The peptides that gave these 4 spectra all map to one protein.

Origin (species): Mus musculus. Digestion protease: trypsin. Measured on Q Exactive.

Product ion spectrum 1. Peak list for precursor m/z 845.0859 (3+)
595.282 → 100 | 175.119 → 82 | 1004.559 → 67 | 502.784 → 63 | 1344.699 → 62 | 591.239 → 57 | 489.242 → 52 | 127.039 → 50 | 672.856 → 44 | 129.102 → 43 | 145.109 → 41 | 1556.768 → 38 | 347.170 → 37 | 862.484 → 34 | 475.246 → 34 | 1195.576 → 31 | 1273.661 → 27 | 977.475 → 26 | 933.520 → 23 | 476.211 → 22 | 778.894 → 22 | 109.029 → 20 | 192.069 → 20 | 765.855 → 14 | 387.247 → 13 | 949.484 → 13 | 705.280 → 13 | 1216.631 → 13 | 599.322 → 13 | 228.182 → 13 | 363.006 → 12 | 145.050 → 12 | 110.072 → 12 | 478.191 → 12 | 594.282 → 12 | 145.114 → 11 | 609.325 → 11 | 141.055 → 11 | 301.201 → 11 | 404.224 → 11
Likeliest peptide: [iTRAQ4plex]-SDEDNK[iTRAQ4plex]PDAGPDAAGK[iTRAQ4plex]ESAAR
Estimated probability: 0.99
Peak identities:
tag ion	145.109
y(1)	175.119
b(2)	347.170
internal NK[iTRAQ4plex]	387.247
y(4)	404.224
b(3)	476.211
b(6)++	489.242
y(9)++	502.784
b(4)	591.239
b(8)++	595.282
y(13)++	672.856
b(5)	705.280
y(15)++	778.894
y(7)	862.484
y(8)	933.520
a(6)	949.484
b(6)	977.475
y(9)	1004.559
y(11)	1216.631
y(12)	1273.661
y(13)	1344.699
y(15)	1556.768

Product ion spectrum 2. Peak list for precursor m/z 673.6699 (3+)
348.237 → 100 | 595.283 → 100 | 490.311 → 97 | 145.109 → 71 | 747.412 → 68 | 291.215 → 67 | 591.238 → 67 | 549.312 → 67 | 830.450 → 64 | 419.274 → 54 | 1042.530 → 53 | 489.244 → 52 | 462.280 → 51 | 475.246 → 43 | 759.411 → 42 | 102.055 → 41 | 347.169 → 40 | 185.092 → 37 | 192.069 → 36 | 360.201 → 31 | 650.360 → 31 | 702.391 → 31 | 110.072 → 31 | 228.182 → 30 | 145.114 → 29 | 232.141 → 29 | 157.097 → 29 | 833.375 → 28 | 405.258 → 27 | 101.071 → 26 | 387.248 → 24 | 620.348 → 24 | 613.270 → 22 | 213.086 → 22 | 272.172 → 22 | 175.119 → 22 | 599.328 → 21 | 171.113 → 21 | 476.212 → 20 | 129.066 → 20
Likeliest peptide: [iTRAQ4plex]-SDEDNK[iTRAQ4plex]PDAGPDAAGK[iTRAQ4plex]
Estimated probability: 0.99
Peak identities:
internal AG-CO	101.071
imm E	102.055
internal AG	129.066
tag ion	145.109
internal PD-CO	185.092
internal PD	213.086
b(1)	232.141
y(1)	291.215
b(2)	347.169
y(2)	348.237
internal NK[iTRAQ4plex]	387.248
y(3)	419.274
b(3)	476.212
b(6)++	489.244
y(4)	490.311
b(4)	591.238
b(8)++	595.283
internal DNK[iTRAQ4plex]P	599.328
y(6)	702.391
y(7)	759.411
y(8)	830.450
y(10)	1042.530

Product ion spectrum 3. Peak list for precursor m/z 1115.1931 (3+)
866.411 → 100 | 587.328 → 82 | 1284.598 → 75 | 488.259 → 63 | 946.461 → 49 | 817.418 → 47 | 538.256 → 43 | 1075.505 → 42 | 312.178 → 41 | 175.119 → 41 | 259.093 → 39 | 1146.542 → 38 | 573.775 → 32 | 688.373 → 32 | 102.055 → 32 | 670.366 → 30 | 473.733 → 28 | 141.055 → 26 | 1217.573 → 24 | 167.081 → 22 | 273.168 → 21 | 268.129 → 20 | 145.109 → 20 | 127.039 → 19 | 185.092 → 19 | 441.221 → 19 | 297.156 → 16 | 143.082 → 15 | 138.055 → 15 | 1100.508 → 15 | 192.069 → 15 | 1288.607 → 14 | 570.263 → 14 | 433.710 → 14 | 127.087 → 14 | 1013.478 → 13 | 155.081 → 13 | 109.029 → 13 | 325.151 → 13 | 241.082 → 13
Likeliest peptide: [iTRAQ4plex]-QSQVTEEEAAAAQTEGPSTPSSFPAQEEHR
Estimated probability: 0.99
Peak identities:
imm E	102.055
internal GP-CO	127.087
internal AA	143.082
tag ion	145.109
internal GP	155.081
internal PS-H2O	167.081
y(1)	175.119
internal PS	185.092
internal EE-H2O	241.082
internal EE	259.093
b(1)	273.168
internal PAQ	297.156
y(2)	312.178
y(7)++	433.710
y(3)	441.221
b(3)	488.259
y(4)	570.263
b(4)	587.328
b(5)-H2O	670.366
b(5)	688.373
b(6)	817.418
y(7)	866.411
b(7)	946.461
y(8)	1013.478
b(8)	1075.505
y(9)	1100.508
b(9)	1146.542
b(10)	1217.573
y(11)	1284.598
b(11)	1288.607

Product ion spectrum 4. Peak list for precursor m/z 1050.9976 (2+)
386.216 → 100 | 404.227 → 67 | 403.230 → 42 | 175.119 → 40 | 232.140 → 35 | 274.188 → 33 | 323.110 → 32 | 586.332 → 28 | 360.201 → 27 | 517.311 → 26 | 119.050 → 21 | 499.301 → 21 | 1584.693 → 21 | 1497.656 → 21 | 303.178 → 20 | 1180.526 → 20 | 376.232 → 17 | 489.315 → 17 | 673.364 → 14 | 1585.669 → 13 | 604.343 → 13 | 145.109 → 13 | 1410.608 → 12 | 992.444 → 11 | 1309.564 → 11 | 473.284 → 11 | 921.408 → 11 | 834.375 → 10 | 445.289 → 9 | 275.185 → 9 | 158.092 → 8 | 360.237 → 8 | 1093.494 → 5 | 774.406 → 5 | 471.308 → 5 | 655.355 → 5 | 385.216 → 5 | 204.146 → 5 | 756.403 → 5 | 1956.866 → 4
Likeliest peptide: [iTRAQ4plex]-SATLSSTESTASGMQDEVR
Estimated probability: 0.99
Peak identities:
tag ion	145.109
y(1)-NH3	158.092
y(1)	175.119
a(1)	204.146
b(1)	232.140
y(2)	274.188
a(2)	275.185
b(2)	303.178
a(3)	376.232
y(3)-H2O	385.216
b(3)-H2O	386.216
y(3)	403.230
b(3)	404.227
a(4)	489.315
b(4)-H2O	499.301
b(4)	517.311
b(5)-H2O	586.332
b(5)	604.343
b(6)-H2O	673.364
b(7)-H2O	774.406
y(7)	834.375
y(8)	921.408
y(9)	992.444
y(10)	1093.494
y(11)	1180.526
y(12)	1309.564
y(13)	1410.608
y(14)	1497.656
y(15)	1584.693

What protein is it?
A-kinase anchor protein 12 (Akap12, Q9WTQ5).